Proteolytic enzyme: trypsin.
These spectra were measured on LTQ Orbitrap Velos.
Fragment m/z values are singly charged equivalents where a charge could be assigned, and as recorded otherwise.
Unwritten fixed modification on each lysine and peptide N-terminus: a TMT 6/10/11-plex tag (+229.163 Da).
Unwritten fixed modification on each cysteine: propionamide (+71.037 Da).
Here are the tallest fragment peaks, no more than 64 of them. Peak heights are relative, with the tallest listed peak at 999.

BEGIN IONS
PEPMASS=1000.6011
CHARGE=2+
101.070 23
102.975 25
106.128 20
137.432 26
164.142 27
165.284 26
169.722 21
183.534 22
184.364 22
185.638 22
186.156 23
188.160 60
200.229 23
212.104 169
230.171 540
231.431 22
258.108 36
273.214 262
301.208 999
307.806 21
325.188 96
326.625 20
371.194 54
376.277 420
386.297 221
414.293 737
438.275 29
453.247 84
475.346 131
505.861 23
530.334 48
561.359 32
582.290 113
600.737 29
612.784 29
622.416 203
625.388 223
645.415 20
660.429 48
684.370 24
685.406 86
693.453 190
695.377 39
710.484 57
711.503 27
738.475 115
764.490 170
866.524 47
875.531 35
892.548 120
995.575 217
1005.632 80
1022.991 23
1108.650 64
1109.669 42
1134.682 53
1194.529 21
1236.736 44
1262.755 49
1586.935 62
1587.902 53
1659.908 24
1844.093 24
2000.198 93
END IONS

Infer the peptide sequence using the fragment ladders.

Precursor: m/z 1000.6011; charge: 2+; neutral mass: 1999.188 Da.

Here is the y series, read from the C-terminus and starting from water plus a proton (19.018):
y1 376.277: +357.259 = K(+229.16)
y2 475.346: +99.069 = V
y3 622.416: +147.070 = F
y4 693.453: +71.037 = A
y5 764.490: +71.037 = A
y6 892.548: +128.058 = Q
y7 1005.632: +113.084 = L/I
y8 1134.682: +129.050 = E
y? 1586.935: +452.253 = a gap, left open
Beyond the last y ion, up to the whole peptide (MH+): 413.26 = possibly P + S, after taking off the terminal +229.16

b ladder as read from the N-terminus, with a proton (1.007) as the base:
b1 301.208: +300.201 = A with the terminal +229.16
b2 414.293: +113.085 = L/I
b4 625.388: +211.095 = possibly N + P
b5 738.475: +113.087 = L/I
b6 866.524: +128.049 = Q
b7 995.575: +129.051 = E
b8 1108.650: +113.075 = L/I

What the steps support is AL(211.095 Da)LQELQAAFVK; they leave the rest open. L is written for L/I.

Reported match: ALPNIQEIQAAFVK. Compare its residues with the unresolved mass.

211.095: PN, 211.096 by calculation
Peptide mass: 1999.187 Da (calculated).

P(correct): 0.99
Labelled peaks:
- 101.07: imm(Q)
- 212.10: PN internal
- 230.17: cleaved tag
- 258.11: QE internal
- 273.21: a1
- 301.21: b1
- 325.19: LPN internal
- 371.19: IQE internal
- 376.28: y1
- 386.30: a2
- 414.29: b2
- 438.28: LPNI internal
- 453.25: PNIQ internal
- 475.35: y2
- 582.29: PNIQE internal
- 622.42: y3
- 625.39: b4
- 693.45: y4
- 695.38: PNIQEI internal
- 738.48: b5
- 764.49: y5
- 866.52: b6
- 875.53: y6-NH3
- 892.55: y6
- 995.58: b7
- 1005.63: y7
- 1108.65: b8
- 1134.68: y8
- 1586.94: y12
- 2000.20: p